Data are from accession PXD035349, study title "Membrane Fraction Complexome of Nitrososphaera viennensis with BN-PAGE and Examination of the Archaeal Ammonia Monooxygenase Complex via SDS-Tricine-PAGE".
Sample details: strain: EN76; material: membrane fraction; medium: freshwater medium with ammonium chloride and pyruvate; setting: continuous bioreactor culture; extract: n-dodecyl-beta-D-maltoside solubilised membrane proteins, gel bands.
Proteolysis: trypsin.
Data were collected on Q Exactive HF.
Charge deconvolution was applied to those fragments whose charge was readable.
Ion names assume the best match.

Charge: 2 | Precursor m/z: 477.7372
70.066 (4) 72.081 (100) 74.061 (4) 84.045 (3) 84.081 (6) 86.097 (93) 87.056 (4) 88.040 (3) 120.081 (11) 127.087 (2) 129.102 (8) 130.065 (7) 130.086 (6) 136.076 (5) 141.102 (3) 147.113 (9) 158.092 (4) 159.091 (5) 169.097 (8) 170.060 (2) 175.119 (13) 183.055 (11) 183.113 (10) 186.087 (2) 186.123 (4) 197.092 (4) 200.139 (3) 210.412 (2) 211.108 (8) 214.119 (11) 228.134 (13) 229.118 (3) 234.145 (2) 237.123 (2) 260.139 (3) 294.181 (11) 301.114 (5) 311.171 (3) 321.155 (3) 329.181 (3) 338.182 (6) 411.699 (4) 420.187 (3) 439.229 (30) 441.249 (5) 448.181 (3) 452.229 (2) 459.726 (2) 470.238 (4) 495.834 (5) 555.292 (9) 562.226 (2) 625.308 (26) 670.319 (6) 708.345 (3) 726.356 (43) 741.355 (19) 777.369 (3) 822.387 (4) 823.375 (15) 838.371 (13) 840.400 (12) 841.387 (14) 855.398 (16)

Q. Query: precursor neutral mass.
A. Applying (m/z − 1.00728) × 2 yields 953.460 Da.

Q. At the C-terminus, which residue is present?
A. K = lysine.

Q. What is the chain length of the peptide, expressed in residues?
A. 8 residues.

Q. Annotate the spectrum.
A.
- y1, 147.113
- y2, 294.181
- y3, 441.249
- y4, 555.292
- y5, 670.319
- y6, 741.355
- y7, 855.398
- b2, 214.119
- y1-H2O, 129.102
- y1-NH3, 130.086
- y7-NH3, 838.371
- b2-NH3, 197.092
- a2, 186.123
- int. NAD, 301.114
- int. ADNF, 448.181
- V immonium, 72.081
- K-NH3 immonium, 84.081
- N immonium, 87.056
- D immonium, 88.040
- F immonium, 120.081

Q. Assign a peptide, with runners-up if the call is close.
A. VNADNFFK, probability 0.99